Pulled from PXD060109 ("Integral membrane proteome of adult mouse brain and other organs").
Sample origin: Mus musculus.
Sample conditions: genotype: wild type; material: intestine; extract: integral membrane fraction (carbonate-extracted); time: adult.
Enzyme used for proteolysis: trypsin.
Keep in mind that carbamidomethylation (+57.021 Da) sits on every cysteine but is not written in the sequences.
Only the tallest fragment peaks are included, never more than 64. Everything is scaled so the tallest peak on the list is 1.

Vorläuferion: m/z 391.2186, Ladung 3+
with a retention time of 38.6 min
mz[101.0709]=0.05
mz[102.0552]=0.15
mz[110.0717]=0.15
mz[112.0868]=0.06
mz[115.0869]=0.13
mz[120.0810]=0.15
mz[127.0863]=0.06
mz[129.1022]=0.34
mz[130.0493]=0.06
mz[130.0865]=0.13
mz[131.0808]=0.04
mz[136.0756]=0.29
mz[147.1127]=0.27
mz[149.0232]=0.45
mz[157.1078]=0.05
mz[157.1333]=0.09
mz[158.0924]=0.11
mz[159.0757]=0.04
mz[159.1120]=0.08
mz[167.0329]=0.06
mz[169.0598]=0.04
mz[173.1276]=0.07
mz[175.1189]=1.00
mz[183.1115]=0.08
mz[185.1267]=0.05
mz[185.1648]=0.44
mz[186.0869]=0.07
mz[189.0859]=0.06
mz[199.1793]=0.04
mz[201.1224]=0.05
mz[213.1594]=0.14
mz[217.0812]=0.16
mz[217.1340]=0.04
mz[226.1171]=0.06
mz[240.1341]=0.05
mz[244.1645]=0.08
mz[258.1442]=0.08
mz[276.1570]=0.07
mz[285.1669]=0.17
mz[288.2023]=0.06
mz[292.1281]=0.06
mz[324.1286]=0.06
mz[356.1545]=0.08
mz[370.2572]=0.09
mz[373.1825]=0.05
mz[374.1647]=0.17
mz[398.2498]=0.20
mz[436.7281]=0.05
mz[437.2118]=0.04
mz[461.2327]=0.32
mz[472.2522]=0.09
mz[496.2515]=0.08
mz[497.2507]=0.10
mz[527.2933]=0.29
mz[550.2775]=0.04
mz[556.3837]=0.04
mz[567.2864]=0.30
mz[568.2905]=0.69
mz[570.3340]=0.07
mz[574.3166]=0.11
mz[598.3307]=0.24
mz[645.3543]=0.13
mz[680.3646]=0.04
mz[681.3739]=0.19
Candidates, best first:
1. RQLEALGQEK (0.99)
Modifications: none; Elemental formula: C49H86N16O17; Calculated monoisotopic mass: 1170.6357 Da; Mass error: -1.5 ppm; Intensity explained: 30%; Source protein: Keratin, type II cytoskeletal 8 (Krt8, P11679); Protein positions: 155-164; Neutral mass: 1170.634 Da; Order not shown by the fragments: R1-Q2, G7-Q8
Annotated peaks: y(1)+ 147.11 | y(2)+ 276.16 | y(4)+ 461.23 | y(5)+ 574.32 | y(6)+ 645.35 | b(2)+ 285.17 | b(3)+ 398.25 | b(4)+ 527.29 | b(5)+ 598.33 | y(1)-H2O+ 129.10 | y(1)-NH3+ 130.09 | y(2)-H2O+ 258.14 | a(3)+ 370.26 | a(5)+ 570.33 | imm. Q 101.07 | imm. E 102.06 | imm. R-NH3 112.09